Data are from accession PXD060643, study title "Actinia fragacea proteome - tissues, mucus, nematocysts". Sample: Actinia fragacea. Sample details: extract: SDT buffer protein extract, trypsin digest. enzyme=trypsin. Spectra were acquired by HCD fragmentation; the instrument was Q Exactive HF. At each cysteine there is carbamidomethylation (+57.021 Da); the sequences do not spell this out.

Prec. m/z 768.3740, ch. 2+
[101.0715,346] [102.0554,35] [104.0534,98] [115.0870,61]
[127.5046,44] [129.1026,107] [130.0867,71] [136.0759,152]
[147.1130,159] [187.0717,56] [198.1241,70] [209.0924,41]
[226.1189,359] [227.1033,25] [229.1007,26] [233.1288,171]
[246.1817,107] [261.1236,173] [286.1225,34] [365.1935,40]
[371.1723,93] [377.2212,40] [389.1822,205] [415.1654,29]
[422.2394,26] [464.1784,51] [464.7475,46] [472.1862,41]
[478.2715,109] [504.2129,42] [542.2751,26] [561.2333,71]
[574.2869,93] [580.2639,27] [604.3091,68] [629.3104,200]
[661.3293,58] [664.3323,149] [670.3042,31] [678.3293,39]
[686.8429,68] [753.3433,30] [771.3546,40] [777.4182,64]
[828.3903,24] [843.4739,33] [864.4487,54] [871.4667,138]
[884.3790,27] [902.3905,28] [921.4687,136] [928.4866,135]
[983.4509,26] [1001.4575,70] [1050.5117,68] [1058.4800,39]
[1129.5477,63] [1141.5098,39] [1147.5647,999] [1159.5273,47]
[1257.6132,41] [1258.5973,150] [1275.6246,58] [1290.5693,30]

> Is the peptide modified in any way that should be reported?
The answer is no.

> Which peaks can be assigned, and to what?
m/z 147.1130: y1+ +K
m/z 246.1817: y2+ +V
m/z 377.2212: y3+ +M
m/z 478.2715: y4+ +T
m/z 664.3323: y6+ +GE
m/z 777.4182: y7+ +L
m/z 864.4487: y8+ +S
m/z 921.4687: y9+ +G
m/z 1050.5117: y10+ +E
m/z 1147.5647: y11+ +P
m/z 574.2869: y11++
m/z 1275.6246: y12+ +Q
m/z 686.8429: y13++ +P
m/z 261.1236: b2+ +YP
m/z 389.1822: b3+ +Q
m/z 1058.4800: b10+
m/z 1159.5273: b11+ +T
m/z 1290.5693: b12+ +M
m/z 129.1026: y1-H2O+
m/z 130.0867: y1-NH3+
m/z 1129.5477: y11-H2O+
m/z 1257.6132: y12-H2O+
m/z 1258.5973: y12-NH3+
m/z 629.3104: y12-H2O++
m/z 678.3293: y13-NH3++
m/z 371.1723: b3-H2O+
m/z 1141.5098: b11-H2O+
m/z 233.1288: a2+
m/z 187.0717: internal EG
m/z 198.1241: internal PQ-CO
m/z 209.0924: internal PE-H2O
m/z 226.1189: internal PQ
m/z 227.1033: internal PE
m/z 101.0715: imm Q
m/z 102.0554: imm E
m/z 104.0534: imm M
m/z 136.0759: imm Y

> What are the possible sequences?
* YPQPEGSLGETMVK [0.99]

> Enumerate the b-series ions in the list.
b2, b3, b10, b11 and b12.

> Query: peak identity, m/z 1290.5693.
m/z 1290.5693 = b12+; the first 12 residues (YPQPEGSLGETM), charge 1+.

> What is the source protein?
Endophilin-A3-like (LOC116296801, A0A6P8HZC3, Actinia tenebrosa), residues 86 to 99.

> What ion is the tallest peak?
The peak at m/z 1147.5647 is y11+: the last 11 residues (PEGSLGETMVK), charge 1+.